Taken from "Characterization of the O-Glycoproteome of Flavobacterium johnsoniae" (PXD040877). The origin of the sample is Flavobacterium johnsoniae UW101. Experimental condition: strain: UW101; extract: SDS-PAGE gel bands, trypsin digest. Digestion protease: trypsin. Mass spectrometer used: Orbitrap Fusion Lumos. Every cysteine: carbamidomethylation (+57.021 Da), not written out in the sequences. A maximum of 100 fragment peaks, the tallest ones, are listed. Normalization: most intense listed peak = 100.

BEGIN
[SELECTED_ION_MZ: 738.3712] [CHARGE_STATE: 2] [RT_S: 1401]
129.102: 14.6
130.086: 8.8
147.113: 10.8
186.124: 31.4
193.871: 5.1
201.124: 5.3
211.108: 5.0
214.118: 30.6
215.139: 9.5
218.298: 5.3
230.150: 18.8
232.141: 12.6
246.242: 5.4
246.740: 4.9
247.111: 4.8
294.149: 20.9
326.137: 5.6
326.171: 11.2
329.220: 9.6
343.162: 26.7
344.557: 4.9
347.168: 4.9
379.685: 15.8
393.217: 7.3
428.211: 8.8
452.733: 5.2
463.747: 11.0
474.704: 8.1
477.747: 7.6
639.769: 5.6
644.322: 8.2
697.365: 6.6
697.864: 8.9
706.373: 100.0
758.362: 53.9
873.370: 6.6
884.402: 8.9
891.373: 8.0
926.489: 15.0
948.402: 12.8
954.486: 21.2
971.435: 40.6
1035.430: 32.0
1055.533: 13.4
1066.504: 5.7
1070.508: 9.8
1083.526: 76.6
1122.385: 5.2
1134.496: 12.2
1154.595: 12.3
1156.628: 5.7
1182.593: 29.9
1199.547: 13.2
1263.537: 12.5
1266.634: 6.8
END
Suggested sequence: RIMNENPVEVM[+15.9949]K (secure)
Chemical formula: C61H106N18O20S2 | Theoretical neutral mass: 1474.7272 Da | Mass error: +0.4 ppm | Cleavages seen: 7 of 11 | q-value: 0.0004
Labelled peaks: [(129.10, "y1-H2O+"), (130.09, "y1-NH3+"), (147.11, "y1+"), (230.15, "y2-CH4SO+"), (294.15, "y2+"), (326.17, "int. PVE"), (329.22, "y3-CH4SO+"), (379.69, "b6++"), (393.22, "y3+"), (428.21, "b7++"), (477.75, "b8++"), (644.32, "b5+"), (706.37, "parent-CH4SO++"), (758.36, "b6+"), (926.49, "a8+"), (954.49, "b8+"), (1055.53, "a9+"), (1066.50, "b9-NH3+"), (1083.53, "b9+"), (1154.60, "a10+"), (1182.59, "b10+")]
Probable co-eluting peptide: NVEVSGPYM[+15.9949]HDGR (2+, m/z 738.83): b2+ 214.12, y2+ 232.14, b3+ 343.16, y3+ 347.17, y7+ 891.37, y8+ 948.40, y9+ 1035.43, y10+ 1134.50, y11+ 1263.54